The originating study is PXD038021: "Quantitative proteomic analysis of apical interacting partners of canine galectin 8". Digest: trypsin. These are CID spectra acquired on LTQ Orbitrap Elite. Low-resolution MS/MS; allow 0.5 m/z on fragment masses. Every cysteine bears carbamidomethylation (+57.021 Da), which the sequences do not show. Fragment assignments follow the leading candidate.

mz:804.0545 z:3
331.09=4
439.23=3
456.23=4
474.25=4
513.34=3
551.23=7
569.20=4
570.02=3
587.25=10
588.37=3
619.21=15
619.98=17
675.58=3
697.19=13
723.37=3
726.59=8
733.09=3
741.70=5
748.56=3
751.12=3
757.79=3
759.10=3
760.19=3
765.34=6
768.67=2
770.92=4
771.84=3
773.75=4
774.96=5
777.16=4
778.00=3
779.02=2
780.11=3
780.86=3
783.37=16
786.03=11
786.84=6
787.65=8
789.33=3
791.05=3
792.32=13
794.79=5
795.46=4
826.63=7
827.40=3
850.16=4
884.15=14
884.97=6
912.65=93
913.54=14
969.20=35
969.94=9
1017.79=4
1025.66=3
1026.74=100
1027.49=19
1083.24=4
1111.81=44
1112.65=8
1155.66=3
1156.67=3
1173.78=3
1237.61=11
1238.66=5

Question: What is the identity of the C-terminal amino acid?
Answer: Lysine [K].

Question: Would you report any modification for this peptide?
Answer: Modifications to report: none.

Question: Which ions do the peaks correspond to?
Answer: 1237.61 -> y10 | 619.21 -> y10^2+ | 726.59 -> y12^2+ +TI | 783.37 -> y13^2+ +L | 826.63 -> y14^2+ +S | 884.15 -> y15^2+ +D | 912.65 -> y16^2+ +G | 969.20 -> y17^2+ +I | 1026.74 -> y18^2+ +D | 1083.24 -> y19^2+ +I | 1111.81 -> y20^2+ +G | 474.25 -> b5 | 1173.78 -> b12 | 456.23 -> b5-H2O | 587.25 -> b6 or b12^2+ | 1238.66 -> y10 isotope

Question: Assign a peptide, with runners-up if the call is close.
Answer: STGIDIGDSLTIPDEFTEDEKK
Certainty: near certain
Competing matches: none

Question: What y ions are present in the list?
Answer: y10, y12, y13, y14, y15, y16, y17, y18, y19 and y20.

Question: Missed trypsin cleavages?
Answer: Total missed: 1 (after K21).

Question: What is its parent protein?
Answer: Mitochondrial adenyl nucleotide antiporter SLC25A24 (SLC25A24, A0A8P0P306), residues 438 to 459 (not unique: other genes encoding it, 1).